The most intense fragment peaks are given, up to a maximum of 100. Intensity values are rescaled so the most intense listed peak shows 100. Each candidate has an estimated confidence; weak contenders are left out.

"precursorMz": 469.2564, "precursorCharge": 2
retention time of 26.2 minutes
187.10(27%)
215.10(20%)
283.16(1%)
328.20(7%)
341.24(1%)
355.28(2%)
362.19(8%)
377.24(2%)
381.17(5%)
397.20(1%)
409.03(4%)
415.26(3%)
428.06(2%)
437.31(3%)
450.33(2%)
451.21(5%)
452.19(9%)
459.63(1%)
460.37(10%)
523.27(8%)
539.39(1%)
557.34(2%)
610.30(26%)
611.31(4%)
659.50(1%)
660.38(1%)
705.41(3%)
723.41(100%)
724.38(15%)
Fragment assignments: 381.17 y3; 452.19 y4; 523.27 y5; 610.30 y6; 723.41 y7; 362.19 y7^2+; 215.10 b2; 328.20 b3; 415.26 b4; 557.34 b6; 705.41 y7-18; 397.20 b4-18; 187.10 a2; 460.37 precursor-18^2+; 611.31 y6 isotope; 724.38 y7 isotope
Leading candidate: TILSAASM[Oxidation]K (confidence 99%)
Mass error: +3.4 ppm; Matched intensity: 91%; Measured neutral mass: 936.498 Da; Stretches of unproven order: T1-I2, S7-K9

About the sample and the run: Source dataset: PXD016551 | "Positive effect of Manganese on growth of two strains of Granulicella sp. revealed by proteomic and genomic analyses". The sample was prepared from Granulicella sp. Sample conditions: strain: 5B5; genome: CP046444; material: cells (cytosolic protein extract); time: day 4 of growth; medium: PSYL5 medium. For digestion, trypsin was used. Mass spectrometer: LTQ Orbitrap Velos. Fragmentation method: CID. Low-resolution MS/MS; allow 0.5 m/z on fragment masses.